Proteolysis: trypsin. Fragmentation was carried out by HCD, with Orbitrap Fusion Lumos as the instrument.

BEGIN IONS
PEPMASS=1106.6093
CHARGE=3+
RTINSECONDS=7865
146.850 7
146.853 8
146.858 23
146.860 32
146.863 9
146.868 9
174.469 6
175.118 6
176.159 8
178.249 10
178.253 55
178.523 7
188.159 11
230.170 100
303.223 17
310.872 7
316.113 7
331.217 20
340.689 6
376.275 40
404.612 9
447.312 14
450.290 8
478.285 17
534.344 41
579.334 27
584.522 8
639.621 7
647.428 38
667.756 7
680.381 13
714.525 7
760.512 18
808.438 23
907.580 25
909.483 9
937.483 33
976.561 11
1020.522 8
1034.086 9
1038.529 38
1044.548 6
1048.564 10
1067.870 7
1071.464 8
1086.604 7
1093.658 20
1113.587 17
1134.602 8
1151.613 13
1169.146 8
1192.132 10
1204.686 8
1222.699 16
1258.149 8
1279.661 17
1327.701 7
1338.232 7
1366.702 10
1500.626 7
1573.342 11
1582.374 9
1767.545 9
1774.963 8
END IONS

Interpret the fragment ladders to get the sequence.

Charge 3+ and m/z 1106.6093 put the neutral mass of the precursor at 3316.806 Da.

Reading from the C-terminal end, the y series starts at water plus a proton (19.018):
y1 376.275: +357.257 = K(+229.16)
y2 447.312: +71.037 = A
y3 534.344: +87.032 = S
y4 647.428: +113.084 = L/I
y5 760.512: +113.084 = L/I
y6 907.580: +147.068 = F
y7 1093.658: +186.078 = W
y8 1222.699: +129.041 = E
Gap between the last y ion and the whole peptide (MH+): 2095.11 = unidentified residues

The b-ion series, read from the N-terminus, with a start of 1.007 (one proton):
b1 331.217: +330.210 = T with the terminal +229.16
b2 478.285: +147.068 = F
b3 579.334: +101.049 = T
b4 680.381: +101.047 = T
b5 808.438: +128.057 = Q
b6 937.483: +129.045 = E
b7 1038.529: +101.046 = T
b8 1151.613: +113.084 = L/I
b10 1366.702: +215.089 = tentatively N + T, or Q + S, order unknown

Across the two ladders, b 1366.702 to the complement of y 1222.699: 729.42 = unidentified residues

Putting the steps together: (tmt)-TFTTQETL[215.089 Da][729.42 Da]EWFLLSAK(tmt). This is not a full sequence. L stands for leucine or isoleucine, which have the same mass.

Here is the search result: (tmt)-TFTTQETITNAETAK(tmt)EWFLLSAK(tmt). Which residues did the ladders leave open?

- TN: calculated 215.091, observed 215.089
- AETAK(tmt): calculated 729.422, observed 729.42
Its calculated mass is 3316.816 Da, and the precursor gives 3316.806.

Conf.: 99%
Assigned peaks:
m/z 230.170: intact tag
m/z 303.223: a1
m/z 331.217: b1
m/z 376.275: y1
m/z 447.312: y2
m/z 450.290: a2
m/z 478.285: b2
m/z 534.344: y3
m/z 579.334: b3
m/z 647.428: y4
m/z 680.381: b4
m/z 760.512: y5
m/z 808.438: b5
m/z 907.580: y6
m/z 909.483: a6
m/z 937.483: b6
m/z 976.561: y13 2+
m/z 1020.522: b7-H2O
m/z 1038.529: b7
m/z 1048.564: b15 2+
m/z 1093.658: y7
m/z 1151.613: b8
m/z 1204.686: y8-H2O
m/z 1222.699: y8
m/z 1279.661: b18 2+
m/z 1327.701: b19-NH3 2+
m/z 1366.702: b10